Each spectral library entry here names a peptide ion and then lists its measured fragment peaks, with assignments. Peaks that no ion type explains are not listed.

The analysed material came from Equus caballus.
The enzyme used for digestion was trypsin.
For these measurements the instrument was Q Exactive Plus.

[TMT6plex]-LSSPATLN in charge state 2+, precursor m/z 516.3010
116.034:3 y1-NH3
133.061:53 y1
229.118:8 y2-NH3
230.170:100 cleaved tag
246.144:12 y2
252.133:12 internal PAT-H2O
270.145:4 internal PAT
315.259:11 a1
343.254:18 b1
402.292:3 a2
412.275:2 b2-H2O
430.287:20 b2
499.306:19 b3-H2O
596.362:3 b4-H2O
657.414:16 a5
685.407:44 b5
758.459:16 a6
768.444:37 b6-H2O
786.454:35 b6
Confidence: near certain, 99%

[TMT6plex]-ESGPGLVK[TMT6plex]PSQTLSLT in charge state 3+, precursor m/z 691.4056
101.071:7 imm. Q
102.055:6 y1-H2O
120.066:4 y1
215.138:5 y2-H2O
230.170:100 cleaved tag
302.172:5 y3-H2O
331.220:7 a1
359.212:11 b1
446.244:5 b2
503.267:6 b3
613.879:75 b8^2
657.339:11 b5
769.952:7 b11^2
770.436:14 b6
811.472:4 b12-H2O^2
820.475:10 b12^2
869.493:6 b7
877.018:5 b13^2
911.527:13 b14-H2O^2
920.542:4 b14^2
Confidence: near certain, 99%

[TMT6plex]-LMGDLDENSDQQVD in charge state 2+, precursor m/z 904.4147
101.071:25 imm. Q
102.055:13 imm. E
134.044:16 y1
230.170:100 cleaved tag
315.258:10 a1
343.161:9 y3-H2O
343.254:24 b1
474.293:15 b2
531.313:6 b3
646.344:52 b4
759.424:29 b5
874.452:51 b6
1003.489:31 b7
1117.524:15 b8
1319.604:20 b10
Confidence: near certain, 99%